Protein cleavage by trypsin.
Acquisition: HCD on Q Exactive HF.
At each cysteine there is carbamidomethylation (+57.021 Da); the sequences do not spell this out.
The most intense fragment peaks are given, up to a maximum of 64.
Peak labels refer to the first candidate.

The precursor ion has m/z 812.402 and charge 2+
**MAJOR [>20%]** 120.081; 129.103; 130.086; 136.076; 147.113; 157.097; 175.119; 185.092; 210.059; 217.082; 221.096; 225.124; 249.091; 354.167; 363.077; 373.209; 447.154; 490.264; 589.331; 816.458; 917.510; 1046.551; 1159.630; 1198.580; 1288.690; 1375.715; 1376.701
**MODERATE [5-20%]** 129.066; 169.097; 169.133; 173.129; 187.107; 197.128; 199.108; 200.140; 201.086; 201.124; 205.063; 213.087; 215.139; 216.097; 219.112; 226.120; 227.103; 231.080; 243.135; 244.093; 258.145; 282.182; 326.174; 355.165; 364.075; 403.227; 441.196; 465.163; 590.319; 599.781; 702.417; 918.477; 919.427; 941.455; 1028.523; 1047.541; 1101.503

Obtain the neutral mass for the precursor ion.
1622.789 Da, from (m/z − 1.00728) × 2.

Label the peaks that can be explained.
175.119 -> y1 +R; 403.227 -> y3 +VE; 490.264 -> y4 +S; 589.331 -> y5 +V; 702.417 -> y6 +I; 816.458 -> y7 +N; 917.510 -> y8 +T; 1046.551 -> y9 +E; 1159.630 -> y10 +L; 1288.690 -> y11 +E; 1375.715 -> y12 +S; 249.091 -> b2 +M[Oxidation]T; 465.163 -> b4 +SE; 1028.523 -> y9-H2O; 185.092 -> b2-CH4SO; 231.080 -> b2-H2O; 447.154 -> b4-H2O; 221.096 -> a2; 169.097 -> internal-VS-H2O; 187.107 -> internal-VS; 215.139 -> internal-EL-CO; 216.097 -> internal-TN; 217.082 -> internal-SE; 225.124 -> internal-EL-H2O; 243.135 -> internal-EL

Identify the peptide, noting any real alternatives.
#1 M[Oxidation]TSELETNIVSVER (0.99)

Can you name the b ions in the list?
b2 and b4.